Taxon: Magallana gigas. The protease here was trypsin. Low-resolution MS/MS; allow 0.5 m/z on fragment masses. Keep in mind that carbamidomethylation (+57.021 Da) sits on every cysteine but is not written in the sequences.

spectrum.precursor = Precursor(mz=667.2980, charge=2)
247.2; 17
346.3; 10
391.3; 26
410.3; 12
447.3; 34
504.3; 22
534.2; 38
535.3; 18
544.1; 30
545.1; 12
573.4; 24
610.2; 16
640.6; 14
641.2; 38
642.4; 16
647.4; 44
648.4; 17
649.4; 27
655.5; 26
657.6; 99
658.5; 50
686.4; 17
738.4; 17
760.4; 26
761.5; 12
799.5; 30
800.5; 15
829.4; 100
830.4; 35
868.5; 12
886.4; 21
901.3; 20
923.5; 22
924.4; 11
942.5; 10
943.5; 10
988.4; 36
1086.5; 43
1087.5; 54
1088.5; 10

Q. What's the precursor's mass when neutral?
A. Subtract 1.00728 from the m/z and multiply the result by 2: 1332.581 Da.

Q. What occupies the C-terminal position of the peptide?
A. Lysine [K].

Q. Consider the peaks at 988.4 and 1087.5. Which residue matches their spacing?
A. The step is 99.1; valine (V) has residue mass 99.1 and matches it.

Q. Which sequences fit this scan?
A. MDVSYQNYWK
Estimated confidence: 99%

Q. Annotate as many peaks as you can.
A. 247.2 (b2), 544.1 (y8^2), 610.2 (y4), 738.4 (y5), 901.3 (y6), 988.4 (y7), 1087.5 (y8), 1088.5 (y8+i)